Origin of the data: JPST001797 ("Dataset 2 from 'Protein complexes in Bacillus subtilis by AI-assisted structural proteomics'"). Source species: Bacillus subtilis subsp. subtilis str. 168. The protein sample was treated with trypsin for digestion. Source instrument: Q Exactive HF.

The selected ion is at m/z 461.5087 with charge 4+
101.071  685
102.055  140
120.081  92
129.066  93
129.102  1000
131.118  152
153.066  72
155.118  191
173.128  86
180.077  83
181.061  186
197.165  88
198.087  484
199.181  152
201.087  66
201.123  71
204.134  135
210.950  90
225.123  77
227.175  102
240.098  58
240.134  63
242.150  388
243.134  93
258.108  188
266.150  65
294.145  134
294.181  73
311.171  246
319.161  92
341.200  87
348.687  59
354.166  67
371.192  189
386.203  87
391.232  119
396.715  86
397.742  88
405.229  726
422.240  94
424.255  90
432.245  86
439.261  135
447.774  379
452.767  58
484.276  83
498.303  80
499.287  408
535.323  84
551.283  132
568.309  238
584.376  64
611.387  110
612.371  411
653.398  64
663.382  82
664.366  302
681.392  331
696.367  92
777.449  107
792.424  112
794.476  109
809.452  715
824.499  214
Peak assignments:
101.07,imm Q
102.06,imm E
120.08,b(2)-H2O^2
129.10,y(1)-H2O
204.13,y(2)
240.13,b(2)-NH3
319.16,y(3)
371.19,internal-QEL
386.20,b(3)
405.23,b(7)-H2O^2
432.25,y(4)
484.28,internal-QELL
499.29,b(4)
584.38,a(5)
612.37,b(5)
809.45,b(7)-H2O
Putative peptide: KQELLQSLEVGSVLDGK (0.90)
PTMs: none; Molecular formula: C80H139N21O28; Theoretical neutral mass: 1842.0098 Da; Error: -2.2 ppm; Cleavages seen: 6 of 16; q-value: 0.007; Protein match: Small ribosomal subunit protein bS1 homolog (ypfD, P38494)